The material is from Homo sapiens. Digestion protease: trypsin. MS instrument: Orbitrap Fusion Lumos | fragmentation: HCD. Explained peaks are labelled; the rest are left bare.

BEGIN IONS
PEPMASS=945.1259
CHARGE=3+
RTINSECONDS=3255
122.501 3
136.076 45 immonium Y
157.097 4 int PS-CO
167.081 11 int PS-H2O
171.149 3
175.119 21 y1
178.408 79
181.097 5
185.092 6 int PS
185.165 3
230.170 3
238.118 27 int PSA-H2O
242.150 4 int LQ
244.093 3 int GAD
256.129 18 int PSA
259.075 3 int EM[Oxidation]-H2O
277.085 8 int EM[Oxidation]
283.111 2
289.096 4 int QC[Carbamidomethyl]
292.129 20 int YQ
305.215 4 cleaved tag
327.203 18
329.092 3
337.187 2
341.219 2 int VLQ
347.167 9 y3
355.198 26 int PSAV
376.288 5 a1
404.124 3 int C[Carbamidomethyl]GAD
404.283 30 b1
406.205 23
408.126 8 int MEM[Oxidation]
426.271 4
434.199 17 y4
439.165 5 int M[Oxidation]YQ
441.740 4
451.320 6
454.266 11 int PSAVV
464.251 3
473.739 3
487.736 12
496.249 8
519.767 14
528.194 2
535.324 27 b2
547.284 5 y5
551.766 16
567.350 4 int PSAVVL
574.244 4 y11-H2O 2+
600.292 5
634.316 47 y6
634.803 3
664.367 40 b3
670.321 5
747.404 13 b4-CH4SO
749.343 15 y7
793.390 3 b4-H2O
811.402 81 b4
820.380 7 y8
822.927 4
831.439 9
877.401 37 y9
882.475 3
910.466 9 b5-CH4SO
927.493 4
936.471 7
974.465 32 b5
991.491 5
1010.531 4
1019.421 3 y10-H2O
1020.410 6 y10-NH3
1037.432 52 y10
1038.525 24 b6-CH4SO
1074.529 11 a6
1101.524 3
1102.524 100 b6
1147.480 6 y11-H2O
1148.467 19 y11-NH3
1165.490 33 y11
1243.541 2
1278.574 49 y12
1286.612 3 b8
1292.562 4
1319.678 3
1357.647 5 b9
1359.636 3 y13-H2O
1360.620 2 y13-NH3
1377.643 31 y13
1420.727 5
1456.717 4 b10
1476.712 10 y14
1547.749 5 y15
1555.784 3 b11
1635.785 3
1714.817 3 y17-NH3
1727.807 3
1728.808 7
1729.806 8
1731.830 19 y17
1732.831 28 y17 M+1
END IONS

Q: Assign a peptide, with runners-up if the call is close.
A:
- [TMTpro]-VMEM[Oxidation]YQPSAVVLQC[Carbamidomethyl]GADSLSGDR | 0.99

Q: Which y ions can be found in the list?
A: y1, y3, y4, y5, y6, y7, y8, y9, y10, y11, y12, y13, y14, y15 and y17.

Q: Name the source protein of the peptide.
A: Histone deacetylase 2 (HDAC2, Q92769), residues 249 to 271.

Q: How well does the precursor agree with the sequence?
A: Calculated m/z 945.1212 implies an error of +5.0 ppm.